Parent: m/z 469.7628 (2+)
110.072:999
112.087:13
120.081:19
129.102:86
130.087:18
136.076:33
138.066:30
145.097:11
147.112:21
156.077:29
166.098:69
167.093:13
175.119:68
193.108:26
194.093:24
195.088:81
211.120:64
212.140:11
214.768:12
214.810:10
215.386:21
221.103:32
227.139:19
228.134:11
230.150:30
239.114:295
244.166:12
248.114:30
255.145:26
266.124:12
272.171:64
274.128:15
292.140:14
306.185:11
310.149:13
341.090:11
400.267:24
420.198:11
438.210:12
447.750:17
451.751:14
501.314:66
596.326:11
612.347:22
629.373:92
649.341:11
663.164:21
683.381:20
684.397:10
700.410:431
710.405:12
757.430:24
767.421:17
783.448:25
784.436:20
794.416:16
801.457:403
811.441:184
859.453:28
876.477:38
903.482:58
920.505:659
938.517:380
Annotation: 175.119 -> y1 +R, 272.171 -> y2 +P, 400.267 -> y3 +K, 501.314 -> y4 +T, 629.373 -> y5 +Q, 700.410 -> y6 +A, 801.457 -> y7 +T, 239.114 -> b2 +HT, 310.149 -> b3 +A, 438.210 -> b4 +Q, 255.145 -> y2-17, 612.347 -> y5-17, 306.185 -> y5-18^2+, 683.381 -> y6-17, 783.448 -> y7-18, 784.436 -> y7-17, 221.103 -> b2-18, 292.140 -> b3-18, 420.198 -> b4-18, 649.341 -> b6-18, 211.120 -> a2, 938.517 -> precursor, 212.140 -> TK-18 internal, 230.150 -> TK internal, 110.072 -> imm H, 112.087 -> imm R-17
Best candidate: HTAQTKPR (99%)
Theoretical neutral mass: 937.5094 Da; Explained intensity: 65%; Bonds covered: 7 of 7; Precursor neutral mass: 937.511 Da; Order not fixed by the main ion series: none

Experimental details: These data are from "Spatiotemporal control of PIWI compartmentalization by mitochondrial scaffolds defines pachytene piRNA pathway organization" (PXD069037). The sample under study is from Mus musculus. The study asks how the mitochondrial scaffold protein ASZ1 organises pachytene piRNA biogenesis. ASZ1 was immunoprecipitated from adult wild-type mouse testes, with rabbit IgG as the control, and co-purifying proteins were identified by mass spectrometry. Conditions of this sample: material: testis; genotype: wild type; time: adult; extract: immunoprecipitate. Protease: trypsin. The mass spectrometer used for acquisition was Q Exactive. Processing: isotope clusters collapsed and converted to charge 1; other peaks left as measured.